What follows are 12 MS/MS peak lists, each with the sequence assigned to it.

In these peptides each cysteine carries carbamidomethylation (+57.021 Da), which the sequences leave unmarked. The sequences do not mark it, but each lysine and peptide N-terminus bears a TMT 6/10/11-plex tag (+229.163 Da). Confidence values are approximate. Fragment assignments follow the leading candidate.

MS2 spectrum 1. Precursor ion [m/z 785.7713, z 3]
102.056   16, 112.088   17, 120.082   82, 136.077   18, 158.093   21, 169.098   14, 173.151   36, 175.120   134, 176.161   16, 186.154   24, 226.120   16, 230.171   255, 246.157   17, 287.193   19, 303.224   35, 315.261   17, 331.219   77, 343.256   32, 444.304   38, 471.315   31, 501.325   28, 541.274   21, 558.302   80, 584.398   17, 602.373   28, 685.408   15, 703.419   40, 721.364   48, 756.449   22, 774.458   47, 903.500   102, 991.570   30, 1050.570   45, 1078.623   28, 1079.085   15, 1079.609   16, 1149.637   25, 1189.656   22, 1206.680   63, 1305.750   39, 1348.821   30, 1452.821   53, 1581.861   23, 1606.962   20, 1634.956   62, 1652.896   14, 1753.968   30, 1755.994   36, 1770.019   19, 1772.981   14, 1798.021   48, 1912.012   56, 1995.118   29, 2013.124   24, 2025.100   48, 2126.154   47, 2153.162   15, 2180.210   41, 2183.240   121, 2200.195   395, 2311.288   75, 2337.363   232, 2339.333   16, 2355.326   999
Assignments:
175.12 y1 +R
246.16 y2 +A
558.30 y5 +PNT
721.36 y6 +Y
1078.62 y7 +K
1206.68 y8 +Q
1305.75 y9 +V
1452.82 y10 +F
1581.86 y11 +E
1652.90 y12 +A
1912.01 y15 +GTT
2025.10 y16 +L
331.22 b1 +T
444.30 b2 +L
501.33 b3 +G
602.37 b4 +T
703.42 b5 +T
774.46 b6 +A
903.50 b7 +E
1050.57 b8 +F
1149.64 b9 +V
1634.96 b11 +QK
1798.02 b12 +Y
158.09 y1-NH3
541.27 y5-NH3
1189.66 y8-NH3
685.41 b5-H2O
756.45 b6-H2O
303.22 a1
1606.96 a11
1770.02 a12
2355.33 prec
102.06 imm(E)
112.09 imm(R-NH3)
120.08 imm(F)
136.08 imm(Y)
230.17 whole tag
Assignment: TLGTTAEFVQKYPNTAR, almost certain, 99%
Mass error: -3.4 ppm; From protein: ABC-type transporter, periplasmic component: NitT family (H16_A0359, Q0KER1); Measured neutral mass: 2354.292 Da

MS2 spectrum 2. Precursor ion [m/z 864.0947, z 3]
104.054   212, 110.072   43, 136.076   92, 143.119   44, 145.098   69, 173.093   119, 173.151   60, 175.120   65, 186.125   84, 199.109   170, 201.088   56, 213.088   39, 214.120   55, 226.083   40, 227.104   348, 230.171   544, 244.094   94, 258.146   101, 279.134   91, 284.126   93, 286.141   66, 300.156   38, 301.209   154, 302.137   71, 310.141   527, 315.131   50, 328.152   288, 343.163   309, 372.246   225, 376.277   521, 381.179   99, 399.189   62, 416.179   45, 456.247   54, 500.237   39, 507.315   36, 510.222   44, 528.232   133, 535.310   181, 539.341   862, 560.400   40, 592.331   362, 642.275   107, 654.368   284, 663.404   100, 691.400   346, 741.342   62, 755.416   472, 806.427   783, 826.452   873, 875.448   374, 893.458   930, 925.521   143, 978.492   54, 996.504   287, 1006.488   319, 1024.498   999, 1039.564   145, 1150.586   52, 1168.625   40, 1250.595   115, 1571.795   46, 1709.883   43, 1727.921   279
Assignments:
376.28 y1 +K
539.34 y2 +Y
654.37 y3 +D
755.42 y4 +T
826.45 y5 +A
925.52 y6 +V
1039.56 y7 +N
301.21 b1 +A
372.25 b2 +A
535.31 b3 +Y
592.33 b4 +G
691.40 b5 +V
806.43 b6 +D
893.46 b7 +S
1024.50 b8 +M
1250.60 b10 +PE
875.45 b7-H2O
1006.49 b8-H2O
507.32 a3
663.40 a5
996.50 a8
145.10 int(TA-CO)
173.09 int(TA)
186.13 int(NV-CO)
199.11 int(PE-CO)
201.09 int(AE)
214.12 int(NV)
226.08 int(EN-H2O)
227.10 int(PE)
244.09 int(EN)
284.13 int(VDS-H2O)
302.14 int(VDS)
310.14 int(PET-H2O)
315.13 int(AEN)
328.15 int(PET)
343.16 int(ENV)
399.19 int(PETA)
416.18 int(TAEN)
528.23 int(PETAE)
642.28 int(PETAEN)
104.05 imm(M)
136.08 imm(Y)
230.17 whole tag
Assignment: AAYGVDSMPETAENVATDYK, almost certain, 99%
Mass error: -2.0 ppm; From protein: Beta-ketoadipyl-CoA thiolase (pcaF, Q0K4S3); Measured neutral mass: 2589.262 Da

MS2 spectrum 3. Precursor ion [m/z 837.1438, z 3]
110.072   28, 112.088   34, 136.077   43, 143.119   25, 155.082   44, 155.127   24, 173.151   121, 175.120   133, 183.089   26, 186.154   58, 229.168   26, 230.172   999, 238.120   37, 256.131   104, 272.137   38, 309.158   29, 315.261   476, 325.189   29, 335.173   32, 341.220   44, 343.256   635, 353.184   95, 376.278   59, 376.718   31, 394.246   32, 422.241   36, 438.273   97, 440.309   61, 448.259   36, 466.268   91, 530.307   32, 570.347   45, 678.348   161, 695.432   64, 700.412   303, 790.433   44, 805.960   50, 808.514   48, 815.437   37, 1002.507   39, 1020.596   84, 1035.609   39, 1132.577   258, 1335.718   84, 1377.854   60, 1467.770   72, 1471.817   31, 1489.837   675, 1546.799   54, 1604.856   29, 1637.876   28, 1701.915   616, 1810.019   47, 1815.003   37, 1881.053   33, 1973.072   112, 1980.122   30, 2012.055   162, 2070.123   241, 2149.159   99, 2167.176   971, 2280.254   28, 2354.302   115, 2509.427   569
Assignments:
175.12 y1 +R
530.31 y4 +LQN
700.41 y6 +AV
815.44 y7 +D
1132.58 y10 +PGY
1489.84 y11 +K
1604.86 y12 +D
1701.92 y13 +P
1815.00 y14 +I
1973.07 y16 +GT
2070.12 y17 +P
2167.18 y18 +P
343.26 b1 +L
440.31 b2 +P
695.43 b5 +PGT
808.51 b6 +I
1020.60 b8 +PD
1377.85 b9 +K
1810.02 b13
1881.05 b14 +A
1980.12 b15 +V
272.14 y2-NH3
1471.82 y11-H2O
2149.16 y18-H2O
315.26 a1
2509.43 prec
155.08 int(PG)
238.12 int(PGT-H2O)
256.13 int(PGT)
341.22 int(VLQ)
353.18 int(PPGT)
466.27 int(PPGTI)
570.35 int(PDK)
112.09 imm(R-NH3)
136.08 imm(Y)
230.17 whole tag
Assignment: LPPGTIPDKPGYDAVLQNR, almost certain, 99%
Mass error: -0.4 ppm; From protein: Periplasmic nitrate reductase (napA, P39185); Measured neutral mass: 2508.410 Da

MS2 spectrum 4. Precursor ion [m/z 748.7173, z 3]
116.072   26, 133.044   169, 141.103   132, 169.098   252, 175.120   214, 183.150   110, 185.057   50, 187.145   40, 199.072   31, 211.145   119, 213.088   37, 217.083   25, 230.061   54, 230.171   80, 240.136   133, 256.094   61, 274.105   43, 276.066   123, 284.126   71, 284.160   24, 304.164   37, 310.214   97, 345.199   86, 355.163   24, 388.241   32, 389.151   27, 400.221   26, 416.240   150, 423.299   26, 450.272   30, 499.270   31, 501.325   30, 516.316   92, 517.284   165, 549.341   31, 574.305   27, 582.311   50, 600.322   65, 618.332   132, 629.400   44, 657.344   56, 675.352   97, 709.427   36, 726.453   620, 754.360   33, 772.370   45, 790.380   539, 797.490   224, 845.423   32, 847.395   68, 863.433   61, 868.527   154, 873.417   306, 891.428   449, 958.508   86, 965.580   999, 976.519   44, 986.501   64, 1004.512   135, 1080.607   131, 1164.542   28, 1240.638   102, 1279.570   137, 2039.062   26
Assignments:
175.12 y1 +R
304.16 y2 +E
516.32 y4 +VL
629.40 y5 +I
726.45 y6 +P
797.49 y7 +A
868.53 y8 +A
965.58 y9 +P
1080.61 y10 +D
1240.64 y11 +C
345.20 b1 +D
416.24 b2 +A
517.28 b3 +T
618.33 b4 +T
675.35 b5 +G
790.38 b6 +D
891.43 b7 +T
1004.51 b8 +L
1164.54 b9 +C
1279.57 b10 +D
400.22 y3-NH3
709.43 y6-NH3
499.27 b3-H2O
600.32 b4-H2O
657.34 b5-H2O
772.37 b6-H2O
873.42 b7-H2O
986.50 b8-H2O
388.24 a2
863.43 a7
976.52 a8
141.10 int(PA-CO)
169.10 int(PA)
183.15 int(PI-CO)
199.07 int(DT-H2O)
211.15 int(PI)
213.09 int(DP)
217.08 int(DT)
240.14 int(PAA)
256.09 int(TGD-H2O)
274.11 int(TGD)
276.07 int(CD)
284.13 int(DPA)
310.21 int(PIV)
355.16 int(DPAA)
389.15 int(LCD)
423.30 int(PIVL)
450.27 int(PAAPI)
549.34 int(PAAPIV)
133.04 imm(C(cam))
230.17 whole tag
Assignment: DATTGDTLCDPAAPIVLER, almost certain, 99%
Mass error: -0.3 ppm; From protein: Elongation factor G (fusA, Q0K611); Measured neutral mass: 2243.130 Da

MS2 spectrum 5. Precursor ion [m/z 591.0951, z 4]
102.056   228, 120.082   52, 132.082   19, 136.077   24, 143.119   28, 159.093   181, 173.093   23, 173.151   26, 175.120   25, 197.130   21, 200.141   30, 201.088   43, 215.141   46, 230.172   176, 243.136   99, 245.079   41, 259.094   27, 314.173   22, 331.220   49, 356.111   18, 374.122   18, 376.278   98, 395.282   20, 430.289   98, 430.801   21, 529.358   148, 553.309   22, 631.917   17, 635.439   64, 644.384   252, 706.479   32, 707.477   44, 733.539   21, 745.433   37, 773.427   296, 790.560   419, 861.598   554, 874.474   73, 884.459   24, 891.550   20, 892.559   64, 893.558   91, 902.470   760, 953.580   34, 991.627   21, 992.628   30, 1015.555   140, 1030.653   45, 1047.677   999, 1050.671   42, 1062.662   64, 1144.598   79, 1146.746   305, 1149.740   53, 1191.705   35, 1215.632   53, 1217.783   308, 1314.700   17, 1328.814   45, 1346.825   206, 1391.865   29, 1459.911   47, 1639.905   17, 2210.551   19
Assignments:
376.28 y1 +K
733.54 y2 +K
790.56 y3 +G
861.60 y4 +A
1047.68 y5 +W
1146.75 y6 +V
1217.78 y7 +A
1346.83 y8 +E
1459.91 y9 +L
331.22 b1 +T
430.29 b2 +V
529.36 b3 +V
644.38 b4 +D
773.43 b5 +E
902.47 b6 +E
1015.56 b7 +L
1144.60 b8 +E
1215.63 b9 +A
1314.70 b10 +V
1030.65 y5-NH3
1328.81 y8-H2O
884.46 b6-H2O
745.43 a5
874.47 a6
173.09 int(EA-CO)
201.09 int(EA)
215.14 int(EL-CO)
243.14 int(EL)
245.08 int(DE)
259.09 int(EE)
314.17 int(VVD)
356.11 int(DEE-H2O)
374.12 int(DEE)
102.06 imm(E)
159.09 imm(W)
230.17 whole tag
Assignment: TVVDEELEAVWAGKK, almost certain, 99%
Mass error: -2.0 ppm; From protein: sn-glycerol-3-phosphate-binding periplasmic protein UgpB (ugpB, Q0K995); Measured neutral mass: 2360.351 Da

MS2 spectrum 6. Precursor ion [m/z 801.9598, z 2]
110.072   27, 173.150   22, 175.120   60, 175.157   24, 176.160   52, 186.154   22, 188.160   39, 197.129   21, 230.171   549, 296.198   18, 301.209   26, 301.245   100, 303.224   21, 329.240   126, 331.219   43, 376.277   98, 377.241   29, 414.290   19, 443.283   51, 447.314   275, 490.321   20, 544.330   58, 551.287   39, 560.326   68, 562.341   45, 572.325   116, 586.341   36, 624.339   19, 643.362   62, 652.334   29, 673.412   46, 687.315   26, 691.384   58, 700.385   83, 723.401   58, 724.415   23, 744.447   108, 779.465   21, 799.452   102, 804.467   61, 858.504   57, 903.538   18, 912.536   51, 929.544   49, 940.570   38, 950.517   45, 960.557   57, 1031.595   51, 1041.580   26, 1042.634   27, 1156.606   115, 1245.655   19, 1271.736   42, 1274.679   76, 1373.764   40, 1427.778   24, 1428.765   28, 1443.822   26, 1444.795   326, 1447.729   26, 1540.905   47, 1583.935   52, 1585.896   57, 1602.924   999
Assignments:
376.28 y1 +K
447.31 y2 +A
562.34 y3 +D
691.38 y4 +E
804.47 y5 +I
903.54 y6 +V
960.56 y7 +G
1031.60 y8 +A
1274.68 y10 +NE
329.24 b1 +V
443.28 b2 +N
572.33 b3 +E
643.36 b4 +A
700.39 b5 +G
799.45 b6 +V
912.54 b7 +I
1041.58 b8 +E
1156.61 b9 +D
301.25 a1
544.33 a3
1602.92 prec
230.17 whole tag
Assignment: VNEAGVIEDAK, almost certain, 99%
Mass error: +1.3 ppm; From protein: Iron-sulfur cluster assembly scaffold protein IscU (iscU, Q0KCH1); Measured neutral mass: 1601.905 Da

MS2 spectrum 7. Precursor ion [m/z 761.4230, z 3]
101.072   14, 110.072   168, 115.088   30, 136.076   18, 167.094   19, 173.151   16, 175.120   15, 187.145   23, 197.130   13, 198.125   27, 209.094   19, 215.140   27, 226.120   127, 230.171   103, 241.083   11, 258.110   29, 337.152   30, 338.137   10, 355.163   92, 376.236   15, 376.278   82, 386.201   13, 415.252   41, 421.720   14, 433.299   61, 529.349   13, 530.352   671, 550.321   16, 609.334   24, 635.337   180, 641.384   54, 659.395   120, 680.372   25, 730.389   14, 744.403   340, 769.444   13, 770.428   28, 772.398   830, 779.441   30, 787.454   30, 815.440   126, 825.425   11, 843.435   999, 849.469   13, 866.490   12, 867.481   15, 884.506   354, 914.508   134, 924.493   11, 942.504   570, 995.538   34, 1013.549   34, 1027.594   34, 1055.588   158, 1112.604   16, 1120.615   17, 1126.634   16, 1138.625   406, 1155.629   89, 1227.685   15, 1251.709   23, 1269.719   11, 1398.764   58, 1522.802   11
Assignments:
376.28 y1 +K
433.30 y2 +G
530.35 y3 +P
659.40 y4 +E
787.45 y5 +Q
884.51 y6 +P
1013.55 y7 +E
1126.63 y8 +L
1227.69 y9 +T
415.25 b2 +GQ
635.34 b4 +YG
772.40 b5 +H
843.44 b6 +A
942.50 b7 +V
1055.59 b8 +I
1269.72 b10 +TL
1398.76 b11 +E
641.38 y4-H2O
769.44 y5-H2O
770.43 y5-NH3
866.49 y6-H2O
867.48 y6-NH3
995.54 y7-H2O
825.43 b6-H2O
924.49 b7-H2O
1138.63 b9-H2O
1251.71 b10-H2O
550.32 a3
744.40 a5
815.44 a6
914.51 a7
1027.59 a8
187.15 int(IT-CO)
197.13 int(IT-H2O)
198.13 int(PQ-CO)
215.14 int(IT)
226.12 int(PQ)
258.11 int(QE)
337.15 int(EPQ-H2O)
355.16 int(EPQ)
101.07 imm(Q)
110.07 imm(H)
136.08 imm(Y)
230.17 whole tag
Assignment: GQYGHAVITLEPQEPGK, almost certain, 99%
Mass error: -0.0 ppm; From protein: Elongation factor G (fusA, Q0K611); Measured neutral mass: 2281.247 Da

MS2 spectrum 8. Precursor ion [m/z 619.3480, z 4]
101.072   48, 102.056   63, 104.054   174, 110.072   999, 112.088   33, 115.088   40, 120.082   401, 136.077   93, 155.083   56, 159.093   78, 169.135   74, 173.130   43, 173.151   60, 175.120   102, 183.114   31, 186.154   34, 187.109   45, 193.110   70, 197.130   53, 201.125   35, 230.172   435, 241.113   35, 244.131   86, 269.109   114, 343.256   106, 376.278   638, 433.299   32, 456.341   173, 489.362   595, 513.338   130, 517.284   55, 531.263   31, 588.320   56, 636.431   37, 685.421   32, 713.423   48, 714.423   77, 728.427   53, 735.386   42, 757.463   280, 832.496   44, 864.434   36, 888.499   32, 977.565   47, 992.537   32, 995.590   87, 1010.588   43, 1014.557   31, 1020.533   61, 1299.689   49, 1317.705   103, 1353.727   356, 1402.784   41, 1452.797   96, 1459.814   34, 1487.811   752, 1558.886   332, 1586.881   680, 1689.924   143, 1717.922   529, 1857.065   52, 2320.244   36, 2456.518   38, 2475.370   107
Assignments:
376.28 y1 +K
489.36 y2 +L
757.46 y4 +HM
888.50 y5 +M
517.28 b3 +TGE
588.32 b4 +A
735.39 b5 +F
864.43 b6 +E
1020.53 b7 +R
1317.71 b10 +PVT
1487.81 b12 +LG
1586.88 b13 +V
1717.92 b14 +M
1299.69 b10-H2O
992.54 a7
1459.81 a12
1558.89 a13
1689.92 a14
169.14 int(PV-CO)
173.13 int(VT-CO)
183.11 int(VT-H2O)
197.13 int(PV)
201.13 int(VT)
241.11 int(MH-CO)
269.11 int(MH)
102.06 imm(E)
104.05 imm(M)
110.07 imm(H)
112.09 imm(R-NH3)
120.08 imm(F)
230.17 whole tag
Assignment: TGEAFERPVTLGVMHMLK, almost certain, 99%
Mass error: +1.5 ppm; From protein: DNA-directed RNA polymerase subunit beta (rpoB, Q0K606); Measured neutral mass: 2473.363 Da

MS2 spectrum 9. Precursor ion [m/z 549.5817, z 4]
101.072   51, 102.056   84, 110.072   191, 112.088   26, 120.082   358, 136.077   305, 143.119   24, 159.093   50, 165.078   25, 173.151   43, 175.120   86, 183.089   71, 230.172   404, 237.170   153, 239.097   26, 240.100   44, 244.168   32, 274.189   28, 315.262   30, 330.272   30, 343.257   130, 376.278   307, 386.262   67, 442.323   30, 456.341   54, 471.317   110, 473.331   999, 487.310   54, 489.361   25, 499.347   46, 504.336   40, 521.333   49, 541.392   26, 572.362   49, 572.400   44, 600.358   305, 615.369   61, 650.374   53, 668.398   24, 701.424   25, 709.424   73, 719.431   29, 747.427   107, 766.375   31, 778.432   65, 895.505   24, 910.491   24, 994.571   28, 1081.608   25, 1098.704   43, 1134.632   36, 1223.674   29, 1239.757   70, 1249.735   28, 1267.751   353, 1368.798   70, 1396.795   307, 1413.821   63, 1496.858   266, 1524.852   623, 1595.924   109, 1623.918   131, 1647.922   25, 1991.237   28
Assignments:
376.28 y1 +K
473.33 y2 +P
237.17 y2++
572.40 y3 +V
343.26 b1 +L
471.32 b2 +Q
600.36 b3 +E
747.43 b4 +F
910.49 b5 +Y
1267.75 b6 +K
1396.80 b7 +E
1524.85 b8 +Q
1623.92 b9 +V
1249.74 b6-H2O
315.26 a1
572.36 a3
719.43 a4
1239.76 a6
1368.80 a7
1496.86 a8
1595.92 a9
487.31 int(KE)
521.33 int(YK)
615.37 int(KEQ)
650.37 int(YKE)
668.40 int(FYK)
778.43 int(YKEQ)
101.07 imm(Q)
102.06 imm(E)
120.08 imm(F)
136.08 imm(Y)
230.17 whole tag
Assignment: LQEFYKEQVVPK, almost certain, 99%
Mass error: +0.3 ppm; From protein: Large ribosomal subunit protein uL5 (rplE, Q0K631); Measured neutral mass: 2194.298 Da

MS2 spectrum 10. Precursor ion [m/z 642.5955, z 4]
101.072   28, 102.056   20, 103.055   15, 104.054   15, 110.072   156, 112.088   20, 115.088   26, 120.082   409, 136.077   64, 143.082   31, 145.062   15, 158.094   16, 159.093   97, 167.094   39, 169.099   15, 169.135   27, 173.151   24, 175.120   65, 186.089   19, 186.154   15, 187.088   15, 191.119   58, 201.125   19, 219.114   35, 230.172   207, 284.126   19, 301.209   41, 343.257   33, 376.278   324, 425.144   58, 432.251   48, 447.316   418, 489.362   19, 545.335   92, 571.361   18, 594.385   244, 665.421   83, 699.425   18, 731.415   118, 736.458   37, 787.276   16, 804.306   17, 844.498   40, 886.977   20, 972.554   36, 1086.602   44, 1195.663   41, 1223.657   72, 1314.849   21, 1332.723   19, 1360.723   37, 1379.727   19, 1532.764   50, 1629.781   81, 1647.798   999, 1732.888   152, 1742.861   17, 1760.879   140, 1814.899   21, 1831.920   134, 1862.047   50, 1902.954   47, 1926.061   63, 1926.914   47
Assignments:
376.28 y1 +K
447.32 y2 +A
594.39 y3 +F
665.42 y4 +A
736.46 y5 +A
301.21 b1 +A
432.25 b2 +M
545.34 b3 +L
731.42 b4 +W
844.50 b5 +L
972.55 b6 +Q
1086.60 b7 +N
1223.66 b8 +H
1360.72 b9 +H
1532.76 b11 +GD
1647.80 b12 +D
1760.88 b13 +I
1831.92 b14 +A
1902.95 b15 +A
1629.78 b12-H2O
1742.86 b13-H2O
1814.90 b14-NH3
1195.66 a8
1332.72 a9
1732.89 a13
115.09 int(AA-CO)
143.08 int(AA)
191.12 int(AF-CO)
219.11 int(AF)
425.14 int(HGDD)
101.07 imm(Q)
104.05 imm(M)
110.07 imm(H)
120.08 imm(F)
159.09 imm(W)
230.17 whole tag
Assignment: AMLWLQNHHGDDIAAAFAK, almost certain, 99%
Mass error: +0.3 ppm; From protein: 2-hydroxychromene-2-carboxylate isomerase (H16_A0173, Q0KF96); Measured neutral mass: 2566.353 Da

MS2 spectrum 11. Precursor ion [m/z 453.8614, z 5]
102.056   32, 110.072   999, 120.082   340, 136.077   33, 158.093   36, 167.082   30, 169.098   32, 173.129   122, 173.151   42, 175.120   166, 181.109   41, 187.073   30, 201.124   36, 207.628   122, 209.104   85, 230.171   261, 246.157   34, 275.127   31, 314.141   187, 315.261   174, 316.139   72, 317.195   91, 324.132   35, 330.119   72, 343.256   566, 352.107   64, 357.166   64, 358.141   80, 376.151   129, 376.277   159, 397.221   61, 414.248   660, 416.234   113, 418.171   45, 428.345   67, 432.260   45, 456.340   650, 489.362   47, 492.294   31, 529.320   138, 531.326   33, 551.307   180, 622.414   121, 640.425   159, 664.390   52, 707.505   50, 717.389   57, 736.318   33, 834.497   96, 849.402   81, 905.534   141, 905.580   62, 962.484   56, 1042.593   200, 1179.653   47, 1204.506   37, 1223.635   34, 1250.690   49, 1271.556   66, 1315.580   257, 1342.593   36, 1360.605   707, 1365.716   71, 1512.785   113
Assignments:
175.12 y1 +R
246.16 y2 +A
317.20 y3 +A
414.25 y4 +P
207.63 y4++
551.31 y5 +H
664.39 y6 +L
834.50 y8 +GL
905.53 y9 +A
1042.59 y10 +H
1179.65 y11 +H
1250.69 y12 +A
1365.72 y13 +D
1512.79 y14 +F
343.26 b1 +L
456.34 b2 +L
640.43 b4 +PS
158.09 y1-NH3
397.22 y4-NH3
622.41 b4-H2O
315.26 a1
428.35 a2
169.10 int(PA)
173.13 int(SL-CO)
181.11 int(AH-CO)
187.07 int(DA)
201.12 int(SL)
209.10 int(AH)
275.13 int(HH)
324.13 int(DAH)
110.07 imm(H)
120.08 imm(F)
230.17 whole tag
Assignment: LLPSLFDAHHAGLLHPAAR, almost certain, 99%
Mass error: -1.7 ppm; From protein: Glucose-6-phosphate 1-dehydrogenase (zwf3, Q0JY26); Measured neutral mass: 2264.271 Da

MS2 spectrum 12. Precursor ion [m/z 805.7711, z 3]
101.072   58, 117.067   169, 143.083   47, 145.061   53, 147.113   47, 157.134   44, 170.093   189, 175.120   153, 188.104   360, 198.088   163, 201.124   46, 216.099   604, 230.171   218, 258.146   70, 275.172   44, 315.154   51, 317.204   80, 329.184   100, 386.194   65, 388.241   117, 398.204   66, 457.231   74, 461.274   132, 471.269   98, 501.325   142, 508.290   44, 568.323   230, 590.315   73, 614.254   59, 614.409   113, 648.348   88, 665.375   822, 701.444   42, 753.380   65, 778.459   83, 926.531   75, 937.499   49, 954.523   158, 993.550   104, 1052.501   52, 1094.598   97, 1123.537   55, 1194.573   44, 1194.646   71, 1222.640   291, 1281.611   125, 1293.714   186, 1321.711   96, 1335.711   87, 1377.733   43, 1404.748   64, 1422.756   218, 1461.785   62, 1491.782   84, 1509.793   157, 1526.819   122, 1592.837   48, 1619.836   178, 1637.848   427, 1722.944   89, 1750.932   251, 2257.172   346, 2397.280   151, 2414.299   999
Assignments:
175.12 y1 +R
471.27 y4 +PAQ
568.32 y5 +P
665.38 y6 +P
778.46 y7 +L
993.55 y9 +SQ
1094.60 y10 +T
1461.79 y14
317.20 b1 +S
388.24 b2 +A
954.52 b7
1222.64 b10 +PGN
1321.71 b11 +V
1422.76 b12 +T
1509.79 b13 +S
1637.85 b14 +Q
1750.93 b15 +L
648.35 y6-NH3
937.50 b7-NH3
1404.75 b12-H2O
1491.78 b13-H2O
1619.84 b14-H2O
926.53 a7
1194.65 a10
1293.71 a11
1722.94 a15
188.10 int(SQ-CO)
198.09 int(SQ-H2O)
201.12 int(VT)
216.10 int(SQ)
329.18 int(SQL)
101.07 imm(Q)
230.17 whole tag
Assignment: SAPRPSEPGNVTSQLPPPAQR, almost certain, 99%
Mass error: +1.9 ppm; From protein: Cell division protein ftsN (H16_A0160, Q0KFA9); Measured neutral mass: 2414.291 Da

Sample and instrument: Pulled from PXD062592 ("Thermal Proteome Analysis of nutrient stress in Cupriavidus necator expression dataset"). Species of origin: Cupriavidus necator H16. The peptides come from proteins digested with trypsin. What were the spectra measured on? Q Exactive. Multiply charged fragments may be listed at their singly charged m/z, since the data were charge-deconvoluted.